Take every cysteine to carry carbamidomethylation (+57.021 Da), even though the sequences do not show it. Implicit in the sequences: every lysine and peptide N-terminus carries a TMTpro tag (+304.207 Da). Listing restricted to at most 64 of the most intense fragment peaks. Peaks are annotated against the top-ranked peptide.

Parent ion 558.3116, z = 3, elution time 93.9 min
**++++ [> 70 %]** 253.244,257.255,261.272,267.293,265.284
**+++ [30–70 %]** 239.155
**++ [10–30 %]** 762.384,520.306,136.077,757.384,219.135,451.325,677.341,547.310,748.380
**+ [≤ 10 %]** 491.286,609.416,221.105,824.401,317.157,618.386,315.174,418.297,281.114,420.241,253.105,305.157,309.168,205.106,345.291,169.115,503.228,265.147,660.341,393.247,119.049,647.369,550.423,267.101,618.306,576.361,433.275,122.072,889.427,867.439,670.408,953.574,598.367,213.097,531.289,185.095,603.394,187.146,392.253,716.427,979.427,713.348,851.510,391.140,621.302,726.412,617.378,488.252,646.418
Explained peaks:
  520.306 b2
  531.289 y4
  716.427 b4
  757.384 y6
Leading candidate: SQPVSLPEELNR (90%)
Modified residues: only the fixed ones
Precursor error: +0.8 ppm
Backbone bonds with an ion: 4 of 11
Order not fixed by the main ion series: S1-Q2, P3-V4, S5-L6, P7-E8, E9-R12

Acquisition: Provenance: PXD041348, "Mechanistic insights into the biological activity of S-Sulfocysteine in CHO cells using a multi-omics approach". Sample: Cricetulus griseus. Sample conditions: run type: fraction series; strain: CHO-K1 GS; material: cells; extract: tryptic peptides, high pH reversed-phase fraction; fraction: fraction 2. Protease: trypsin. Source instrument: timsTOF Pro.